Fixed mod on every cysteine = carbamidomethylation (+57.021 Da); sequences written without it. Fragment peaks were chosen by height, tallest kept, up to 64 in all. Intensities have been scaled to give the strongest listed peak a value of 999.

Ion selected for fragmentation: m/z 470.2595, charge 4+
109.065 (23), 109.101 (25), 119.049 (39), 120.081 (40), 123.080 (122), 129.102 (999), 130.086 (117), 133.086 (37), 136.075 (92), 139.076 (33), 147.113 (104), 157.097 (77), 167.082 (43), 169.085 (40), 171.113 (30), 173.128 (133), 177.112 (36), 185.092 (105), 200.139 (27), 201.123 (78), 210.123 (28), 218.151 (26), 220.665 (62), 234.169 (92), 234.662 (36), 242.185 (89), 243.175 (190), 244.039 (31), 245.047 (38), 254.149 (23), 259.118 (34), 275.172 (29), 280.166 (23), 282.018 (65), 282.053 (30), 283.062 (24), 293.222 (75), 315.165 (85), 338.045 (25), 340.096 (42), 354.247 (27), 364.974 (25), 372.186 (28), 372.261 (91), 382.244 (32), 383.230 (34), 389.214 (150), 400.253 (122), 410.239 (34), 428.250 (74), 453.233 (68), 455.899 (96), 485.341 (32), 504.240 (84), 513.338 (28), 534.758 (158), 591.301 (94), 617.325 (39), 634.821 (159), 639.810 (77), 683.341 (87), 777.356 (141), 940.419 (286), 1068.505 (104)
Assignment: IKASIPSIKYCLDNGAK
Conf.: almost certain, 99%
Runners-up: none found
Modified residues: only the fixed ones
Chemical formula: C83H140N22O25S
Protein: Phosphoglycerate kinase 2 (PGK2, P07205)
Species: Homo sapiens
Interpreted peaks: 147.113 y1; 218.151 y2; 275.172 y3; 389.214 y4; 504.240 y5; 617.325 y6; 777.356 y7; 940.419 y8; 1068.505 y9; 534.758 y9++; 591.301 y10++; 634.821 y11++; 683.341 y12++; 455.899 y12+++; 242.185 b2; 400.253 b4; 513.338 b5; 129.102 y1-H2O; 130.086 y1-NH3; 200.139 y2-H2O; 201.123 y2-NH3; 372.186 y4-NH3; 382.244 b4-H2O; 383.230 b4-NH3; 372.261 a4; 485.341 a5; 157.097 int(PS-CO); 167.082 int(PS-H2O); 185.092 int(PS); 136.075 imm. Y

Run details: This sample is of Homo sapiens origin. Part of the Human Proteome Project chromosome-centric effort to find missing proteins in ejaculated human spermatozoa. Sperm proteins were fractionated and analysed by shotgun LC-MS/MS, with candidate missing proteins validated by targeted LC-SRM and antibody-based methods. Sample conditions: material: ejaculated spermatozoa. The digesting enzyme was trypsin. Fragmentation was done with HCD.